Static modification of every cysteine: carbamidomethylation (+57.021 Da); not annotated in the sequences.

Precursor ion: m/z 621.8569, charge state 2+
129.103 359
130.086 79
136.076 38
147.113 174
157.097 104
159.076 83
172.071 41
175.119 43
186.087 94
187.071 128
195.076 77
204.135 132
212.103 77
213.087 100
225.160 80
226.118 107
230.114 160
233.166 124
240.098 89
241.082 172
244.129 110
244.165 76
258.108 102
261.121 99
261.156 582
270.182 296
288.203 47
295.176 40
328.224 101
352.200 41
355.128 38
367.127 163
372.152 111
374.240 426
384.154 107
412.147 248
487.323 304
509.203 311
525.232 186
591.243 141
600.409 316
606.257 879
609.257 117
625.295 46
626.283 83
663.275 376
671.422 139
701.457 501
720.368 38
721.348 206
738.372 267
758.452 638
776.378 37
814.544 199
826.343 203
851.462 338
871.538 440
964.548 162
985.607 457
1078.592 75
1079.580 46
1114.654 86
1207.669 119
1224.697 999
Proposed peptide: QEGNLTLLLNK (99%)
Mods: none
Formula: C54H95N15O18
Calculated mass: 1241.6980 Da
Precursor error: +1.0 ppm
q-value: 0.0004
Protein: Cohesin subunit SA-1 isoform X1 (LOC113498292, A0A7E5W0K6)
Protein's organism: Trichoplusia ni
Observed mass: 1241.699 Da
Order not fixed by the main ion series: G3-N4
Marked peaks:
129.103 359 y(1)-H2O
130.086 79 y(1)-NH3
136.076 38 unknown
147.113 174 y(1)
157.097 104 unknown
159.076 83 int(EG-CO)
172.071 41 int(GN)
175.119 43 unknown
186.087 94 unknown
187.071 128 int(EG)
195.076 77 unknown
204.135 132 unknown
212.103 77 unknown
213.087 100 unknown
225.160 80 unknown
226.118 107 unknown
230.114 160 a(2)
233.166 124 unknown
240.098 89 b(2)-H2O
241.082 172 b(2)-NH3
244.129 110 y(2)-NH3
244.165 76 unknown
258.108 102 b(2)
261.121 99 unknown
261.156 582 y(2)
270.182 296 unknown
288.203 47 unknown
295.176 40 unknown
328.224 101 int(LTL)
352.200 41 unknown
355.128 38 unknown
367.127 163 unknown
372.152 111 unknown
374.240 426 y(3)
384.154 107 unknown
412.147 248 b(4)-NH3
487.323 304 y(4)
509.203 311 unknown
525.232 186 b(5)-NH3
591.243 141 unknown
600.409 316 y(5)
606.257 879 unknown
609.257 117 unknown
625.295 46 b(6)-H2O
626.283 83 b(6)-NH3
663.275 376 unknown
671.422 139 unknown
701.457 501 y(6)
720.368 38 unknown
721.348 206 unknown
738.372 267 b(7)-H2O
758.452 638 unknown
776.378 37 unknown
814.544 199 y(7)
826.343 203 unknown
851.462 338 b(8)-H2O
871.538 440 unknown
964.548 162 b(9)-H2O
985.607 457 y(9)
1078.592 75 b(10)-H2O
1079.580 46 b(10)-NH3
1114.654 86 y(10)
1207.669 119 unknown
1224.697 999 unknown

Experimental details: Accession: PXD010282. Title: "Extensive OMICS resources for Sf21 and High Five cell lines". Species in the dataset: Spodoptera frugiperda and Trichoplusia ni. Sample conditions: strain: High Five; material: cells; extract: tryptic peptides, high pH reversed-phase prefractionated; method: MaxQuant Andromeda peak list, HCD FTMS. The digestion used trypsin. Fragment m/z values are singly charged equivalents where a charge could be assigned, and as recorded otherwise.